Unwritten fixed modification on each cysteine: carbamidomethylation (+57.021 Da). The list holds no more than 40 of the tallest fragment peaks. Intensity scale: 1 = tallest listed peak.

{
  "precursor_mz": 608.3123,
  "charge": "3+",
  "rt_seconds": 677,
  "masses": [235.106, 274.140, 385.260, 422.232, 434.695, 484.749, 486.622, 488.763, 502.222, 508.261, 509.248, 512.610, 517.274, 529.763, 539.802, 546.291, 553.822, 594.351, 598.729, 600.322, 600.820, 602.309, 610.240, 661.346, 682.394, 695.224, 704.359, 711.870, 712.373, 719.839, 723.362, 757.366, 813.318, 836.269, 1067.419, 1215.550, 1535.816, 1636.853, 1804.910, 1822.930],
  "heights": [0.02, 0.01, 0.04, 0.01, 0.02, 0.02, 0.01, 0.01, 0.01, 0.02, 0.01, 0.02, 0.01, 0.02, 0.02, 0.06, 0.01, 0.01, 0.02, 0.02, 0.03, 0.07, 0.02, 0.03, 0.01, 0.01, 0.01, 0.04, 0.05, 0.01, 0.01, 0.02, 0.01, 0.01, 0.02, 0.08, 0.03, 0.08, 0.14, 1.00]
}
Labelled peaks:
mz,ion
385.260,y3
512.610,y13^3
539.802,y9^2
546.291,y14^3
602.309,p-H2O^3
661.346,y11^2
711.870,y12^2
712.373,y12^2+i
719.839,b13^2
1535.816,y13
1636.853,y14
1822.930,p
Rank 1: N(deam)ATLTNEKEVEAHPIR - favoured

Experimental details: Sample organism: Nicotiana benthamiana. Experimental condition: material: leaf; treatment: TurboID-EYFP-p14 (bait); extract: streptavidin enrichment of biotinylated proteins; dose: 200 µM biotin; time: 40 h post-infiltration plus 6 h biotin; method: timsTOF Pro 2, DDA. The sample was digested using trypsin.